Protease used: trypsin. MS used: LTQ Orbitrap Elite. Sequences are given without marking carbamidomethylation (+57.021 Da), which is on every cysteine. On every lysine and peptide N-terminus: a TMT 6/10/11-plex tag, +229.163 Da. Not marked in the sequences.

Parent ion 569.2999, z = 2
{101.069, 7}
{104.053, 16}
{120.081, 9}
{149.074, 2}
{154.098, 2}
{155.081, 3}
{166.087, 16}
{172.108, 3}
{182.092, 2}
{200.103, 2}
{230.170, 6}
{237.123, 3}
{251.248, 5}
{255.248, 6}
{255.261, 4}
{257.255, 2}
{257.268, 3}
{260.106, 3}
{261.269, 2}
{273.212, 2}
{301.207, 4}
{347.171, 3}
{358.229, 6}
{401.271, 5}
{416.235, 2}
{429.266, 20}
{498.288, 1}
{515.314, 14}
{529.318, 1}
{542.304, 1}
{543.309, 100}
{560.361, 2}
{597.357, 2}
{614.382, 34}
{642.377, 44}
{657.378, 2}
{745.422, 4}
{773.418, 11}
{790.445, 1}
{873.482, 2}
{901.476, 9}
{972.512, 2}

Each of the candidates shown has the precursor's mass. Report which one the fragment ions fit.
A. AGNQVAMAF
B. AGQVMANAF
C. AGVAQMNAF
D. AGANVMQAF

D - AGANVMQAF.

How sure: very strong, 99%
Interpreted peaks: b4 at 543.309, b5 at 642.377, a5 at 614.382, b3 at 429.266, y1 at 166.087, M immonium at 104.053, a4 at 515.314, b6 at 773.418, b7 at 901.476, F immonium at 120.081, whole tag at 230.170, b2 at 358.229, a3 at 401.271, b1 at 301.207, a6 at 745.422, y2 at 237.123, internal MQ at 260.106, y3-H2O at 347.171, internal QA-CO at 172.108, a7 at 873.482, a1 at 273.212, internal QA at 200.103, b8 at 972.512